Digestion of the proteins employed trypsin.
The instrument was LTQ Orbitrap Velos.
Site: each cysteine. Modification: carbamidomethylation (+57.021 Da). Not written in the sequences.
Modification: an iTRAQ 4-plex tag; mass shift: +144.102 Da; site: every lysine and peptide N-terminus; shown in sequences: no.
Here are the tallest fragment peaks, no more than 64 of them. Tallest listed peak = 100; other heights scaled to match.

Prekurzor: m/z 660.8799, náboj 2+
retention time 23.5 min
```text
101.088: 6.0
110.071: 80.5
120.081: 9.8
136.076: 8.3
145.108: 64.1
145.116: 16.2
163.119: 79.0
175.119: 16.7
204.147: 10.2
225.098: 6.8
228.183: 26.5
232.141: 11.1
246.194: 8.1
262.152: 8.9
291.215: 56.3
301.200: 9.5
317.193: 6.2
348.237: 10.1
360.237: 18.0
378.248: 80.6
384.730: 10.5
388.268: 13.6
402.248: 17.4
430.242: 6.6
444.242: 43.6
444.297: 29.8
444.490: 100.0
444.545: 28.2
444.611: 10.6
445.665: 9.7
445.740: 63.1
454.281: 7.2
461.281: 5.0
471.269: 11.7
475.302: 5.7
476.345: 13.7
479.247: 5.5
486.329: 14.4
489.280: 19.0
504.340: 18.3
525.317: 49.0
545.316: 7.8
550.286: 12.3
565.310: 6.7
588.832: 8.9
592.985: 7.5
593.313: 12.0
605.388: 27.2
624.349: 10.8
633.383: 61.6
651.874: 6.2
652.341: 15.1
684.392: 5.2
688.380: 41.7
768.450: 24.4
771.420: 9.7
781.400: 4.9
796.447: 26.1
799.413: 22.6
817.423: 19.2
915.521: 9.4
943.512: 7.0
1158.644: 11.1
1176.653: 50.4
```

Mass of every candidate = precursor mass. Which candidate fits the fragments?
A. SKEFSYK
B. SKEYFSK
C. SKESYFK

Result: B, SKEYFSK. Compare the matched b and y ions: 8 for A, 11 for B and 7 for C.

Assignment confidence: confident
Fragment matches:
| m/z | ion |
|---|---|
| 378.248 | y2 |
| 145.108 | whole tag |
| 633.383 | b3 |
| 291.215 | y1 |
| 525.317 | y3 |
| 688.380 | y4 |
| 605.388 | a3 |
| 796.447 | b4 |
| 768.450 | a4 |
| 799.413 | y5-H2O |
| 817.423 | y5 |
| 504.340 | b2 |
| 360.237 | y2-H2O |
| 486.329 | b2-H2O |
| 476.345 | a2 |
| 232.141 | b1 |
| 204.147 | a1 |
| 120.081 | imm(F) |
| 915.521 | a5 |
| 136.076 | imm(Y) |
| 545.316 | y6^2 |
| 943.512 | b5 |
| 565.310 | internal KEY |
| 651.874 | prec-H2O^2 |